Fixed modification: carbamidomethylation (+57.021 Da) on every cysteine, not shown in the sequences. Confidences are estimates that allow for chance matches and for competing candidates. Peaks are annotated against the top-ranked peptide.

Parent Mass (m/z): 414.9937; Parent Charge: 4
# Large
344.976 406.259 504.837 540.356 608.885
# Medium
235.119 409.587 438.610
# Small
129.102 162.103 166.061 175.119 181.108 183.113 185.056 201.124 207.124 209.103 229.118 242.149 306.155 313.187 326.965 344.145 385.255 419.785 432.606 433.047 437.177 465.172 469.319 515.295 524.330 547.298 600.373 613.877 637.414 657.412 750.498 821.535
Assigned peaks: 175.119 (y1), 181.108 (HA-CO internal), 201.124 (a2), 207.124 (PH-CO internal), 209.103 (HA internal), 229.118 (b2), 235.119 (PH internal), 242.149 (AAV internal), 306.155 (PHA internal), 313.187 (AAVA internal), 344.145 (b3), 385.255 (y3), 406.259 (y11 3+), 419.785 (y7 2+), 438.610 (y12 3+), 465.172 (DDPH internal), 469.319 (y8 2+), 504.837 (y9 2+), 515.295 (y14 3+), 524.330 (y4-NH3), 540.356 (y10 2+), 547.298 (PHAAVA internal), 600.373 (y11-NH3 2+), 608.885 (y11 2+), 637.414 (y5-NH3), 657.412 (y12 2+), 750.498 (y6-NH3), 821.535 (y7-NH3)
Interpretation: IDDPHAAVAILRPLR, probability 99%
Modifications: none; Formula: C74H125N23O20; Calculated mass: 1655.9471 Da; Precursor error: -0.9 ppm; Matched intensity: 71%; Bonds covered: 10 of 14; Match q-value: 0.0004; Protein match: Probable cyclic di-GMP phosphodiesterase PdeK (pdeK, P37649); Location: 541-555; Stretches of unproven order: A9-R12, P13-L14

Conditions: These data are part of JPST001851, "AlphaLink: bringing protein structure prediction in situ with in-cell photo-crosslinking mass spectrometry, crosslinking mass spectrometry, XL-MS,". The material is from Escherichia coli. Conditions of this sample: run type: fraction series; strain: K12; material: cells; treatment: photo-leucine labelling and in-cell UV crosslinking; dose: 0.75 mM photo-leucine; time: 22 h growth; medium: M9 minimal medium with 0.2% glucose; extract: membrane fraction, crosslinked peptides enriched by SCX and SEC; fraction: SCX20_SEC10. Cleavage enzyme: trypsin. Instrument of acquisition: Orbitrap Fusion Lumos.